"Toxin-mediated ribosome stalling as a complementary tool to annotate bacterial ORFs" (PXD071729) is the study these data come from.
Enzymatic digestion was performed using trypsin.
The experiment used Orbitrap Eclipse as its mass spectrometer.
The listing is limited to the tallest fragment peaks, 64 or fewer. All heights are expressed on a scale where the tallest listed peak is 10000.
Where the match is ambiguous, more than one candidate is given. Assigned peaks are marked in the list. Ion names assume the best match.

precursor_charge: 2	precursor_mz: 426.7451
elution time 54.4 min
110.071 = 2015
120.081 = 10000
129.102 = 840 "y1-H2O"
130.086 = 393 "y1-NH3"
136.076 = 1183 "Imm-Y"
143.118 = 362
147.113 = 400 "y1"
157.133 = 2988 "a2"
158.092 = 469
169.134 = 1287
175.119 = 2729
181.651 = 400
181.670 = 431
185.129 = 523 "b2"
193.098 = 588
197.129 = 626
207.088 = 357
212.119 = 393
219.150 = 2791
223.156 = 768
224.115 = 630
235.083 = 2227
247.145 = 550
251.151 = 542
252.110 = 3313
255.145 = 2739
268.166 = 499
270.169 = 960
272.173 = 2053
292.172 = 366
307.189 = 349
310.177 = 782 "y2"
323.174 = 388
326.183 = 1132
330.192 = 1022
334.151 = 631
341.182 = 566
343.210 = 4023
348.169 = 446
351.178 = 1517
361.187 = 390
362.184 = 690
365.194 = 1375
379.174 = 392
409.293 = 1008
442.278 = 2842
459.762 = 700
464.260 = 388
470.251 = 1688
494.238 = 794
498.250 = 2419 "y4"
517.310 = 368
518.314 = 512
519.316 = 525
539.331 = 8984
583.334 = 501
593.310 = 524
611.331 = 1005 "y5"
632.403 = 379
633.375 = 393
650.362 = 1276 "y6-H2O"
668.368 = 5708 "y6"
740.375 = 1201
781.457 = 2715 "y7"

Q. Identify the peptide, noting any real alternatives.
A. ALGLSTYK [0.99]
Another precursor seems to contribute: FVNHIEPVAPR [z=3] - 175.119 -> y1, 247.145 -> b2, 272.173 -> y2, 343.210 -> y3, 361.187 -> b3, 442.278 -> y4, 539.331 -> y5, 740.375 -> b6